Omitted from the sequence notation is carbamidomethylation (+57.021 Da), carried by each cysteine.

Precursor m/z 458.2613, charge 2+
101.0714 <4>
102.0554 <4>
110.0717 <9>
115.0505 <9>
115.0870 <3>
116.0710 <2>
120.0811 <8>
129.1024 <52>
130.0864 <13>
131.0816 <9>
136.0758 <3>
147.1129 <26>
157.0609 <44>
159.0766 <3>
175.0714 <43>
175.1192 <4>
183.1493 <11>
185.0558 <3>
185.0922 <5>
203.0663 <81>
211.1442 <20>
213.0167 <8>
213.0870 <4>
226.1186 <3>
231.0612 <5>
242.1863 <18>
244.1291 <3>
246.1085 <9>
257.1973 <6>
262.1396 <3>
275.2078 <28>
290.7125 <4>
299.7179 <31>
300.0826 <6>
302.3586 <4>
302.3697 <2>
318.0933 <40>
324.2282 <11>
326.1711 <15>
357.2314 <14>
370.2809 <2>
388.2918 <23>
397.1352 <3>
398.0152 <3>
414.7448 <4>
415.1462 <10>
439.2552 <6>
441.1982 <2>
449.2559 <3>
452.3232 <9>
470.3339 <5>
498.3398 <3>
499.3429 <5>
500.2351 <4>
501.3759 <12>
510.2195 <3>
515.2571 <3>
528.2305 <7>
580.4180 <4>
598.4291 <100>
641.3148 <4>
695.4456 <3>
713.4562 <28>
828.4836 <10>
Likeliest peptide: SDDPIIKK
P(correct): 99%
Formula: C40H70N10O14
Precursor mass error: +0.8 ppm
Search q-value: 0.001
Order not fixed by the main ion series: none
Fragment assignments: y1 at 147.1129; y2 at 275.2078; y3 at 388.2918; y4 at 501.3759; y5 at 598.4291; y5++ at 299.7179; y6 at 713.4562; y6++ at 357.2314; y7 at 828.4836; y7++ at 414.7448; b2 at 203.0663; b3 at 318.0933; b4 at 415.1462; b5 at 528.2305; b6 at 641.3148; y1-H2O at 129.1024; y1-NH3 at 130.0864; y2-H2O at 257.1973; y3-H2O at 370.2809; y6-H2O at 695.4456; b2-H2O at 185.0558; b3-H2O at 300.0826; b4-H2O at 397.1352; b5-H2O at 510.2195; a2 at 175.0714; a5 at 500.2351; precursor-H2O++ at 449.2559; int(PI-CO) at 183.1493; int(DP-CO) at 185.0922; int(PI) at 211.1442; int(DP) at 213.0870; int(DD) at 231.0612; int(IK) at 242.1863; int(PII) at 324.2282; int(DPI) at 326.1711; int(DPII) at 439.2552; int(DDPI) at 441.1982; int(PIIK) at 452.3232

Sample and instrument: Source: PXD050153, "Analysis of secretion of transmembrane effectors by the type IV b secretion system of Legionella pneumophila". Sample source (organism): Legionella pneumophila. Protease for the digest: trypsin. Instrument: Q Exactive; fragmentation: HCD.